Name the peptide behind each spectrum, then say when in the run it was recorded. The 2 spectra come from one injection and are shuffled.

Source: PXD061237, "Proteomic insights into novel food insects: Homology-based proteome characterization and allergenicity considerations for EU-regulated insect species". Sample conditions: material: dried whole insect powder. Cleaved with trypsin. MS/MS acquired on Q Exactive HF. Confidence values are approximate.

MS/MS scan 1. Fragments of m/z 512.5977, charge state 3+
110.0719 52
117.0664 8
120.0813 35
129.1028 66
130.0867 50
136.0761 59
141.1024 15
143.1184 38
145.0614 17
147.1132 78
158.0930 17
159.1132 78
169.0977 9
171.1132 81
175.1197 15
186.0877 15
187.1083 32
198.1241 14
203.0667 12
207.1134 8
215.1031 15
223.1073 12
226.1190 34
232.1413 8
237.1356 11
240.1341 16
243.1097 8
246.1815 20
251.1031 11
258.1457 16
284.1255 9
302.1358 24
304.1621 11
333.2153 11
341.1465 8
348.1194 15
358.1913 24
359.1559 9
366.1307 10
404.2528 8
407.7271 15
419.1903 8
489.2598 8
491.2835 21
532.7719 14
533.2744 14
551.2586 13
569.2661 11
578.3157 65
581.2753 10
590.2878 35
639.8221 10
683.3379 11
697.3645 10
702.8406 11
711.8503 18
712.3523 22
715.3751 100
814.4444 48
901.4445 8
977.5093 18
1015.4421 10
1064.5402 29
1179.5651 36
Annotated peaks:
immonium H	110.07
GS-CO internal	117.07
y1-H2O	129.10
y1-NH3	130.09
immonium Y	136.08
a2	143.12
GS internal	145.06
y1	147.11
SV-CO internal	159.11
SV-H2O internal	169.10
b2	171.11
SV internal	187.11
DS internal	203.07
VD internal	215.10
SY-CO internal	223.11
VH internal	237.14
b3-H2O	240.13
y2	246.18
SY internal	251.10
b3	258.15
SVD-H2O internal	284.13
SVD internal	302.14
y3	333.22
DSY-H2O internal	348.12
y7++	358.19
GSVD internal	359.16
DSY internal	366.13
y4	404.25
y8++	407.73
y9++	489.26
y5	491.28
y10++	532.77
y10++ iso1	533.27
y6	578.32
y11++	590.29
y12++	639.82
y13++	683.34
y7-H2O	697.36
y14-H2O++	702.84
y14++	711.85
y14++ iso1	712.35
y7	715.38
y8	814.44
y9	977.51
y10	1064.54
y11	1179.57
Best match: IGSVDSYVHSSASVK
Estimated confidence: 0.99
Not ruled out: none close
Retention time: 22.9 min

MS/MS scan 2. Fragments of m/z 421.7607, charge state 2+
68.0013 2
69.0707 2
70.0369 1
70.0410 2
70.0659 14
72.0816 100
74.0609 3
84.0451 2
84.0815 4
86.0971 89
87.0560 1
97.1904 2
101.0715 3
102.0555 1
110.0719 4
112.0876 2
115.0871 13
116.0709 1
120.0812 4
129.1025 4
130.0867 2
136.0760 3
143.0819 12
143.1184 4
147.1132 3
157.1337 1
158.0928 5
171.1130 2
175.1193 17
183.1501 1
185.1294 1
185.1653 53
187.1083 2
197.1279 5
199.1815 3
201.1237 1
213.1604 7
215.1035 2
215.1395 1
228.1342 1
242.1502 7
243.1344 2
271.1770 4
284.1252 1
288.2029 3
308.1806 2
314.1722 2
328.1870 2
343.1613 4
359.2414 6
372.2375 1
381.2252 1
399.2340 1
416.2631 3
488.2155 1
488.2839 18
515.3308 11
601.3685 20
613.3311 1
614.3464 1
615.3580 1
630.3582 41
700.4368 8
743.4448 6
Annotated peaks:
immonium V	72.08
immonium Q-NH3	84.05
immonium L/I	86.10
immonium Q	101.07
immonium R-NH3	112.09
y1-NH3	158.09
y1	175.12
a2	185.17
DV-CO internal	187.11
b2	213.16
DV internal	215.10
VQ internal	228.13
QI internal	242.15
y2-NH3	271.18
y2	288.20
b3	328.19
DVQ internal	343.16
y3-NH3	399.23
y3	416.26
y4	515.33
y5-NH3	613.33
y5	630.36
y6	743.44
Best match: VIDVQIR
Estimated confidence: 0.99
Not ruled out: none close
Retention time: 25.0 min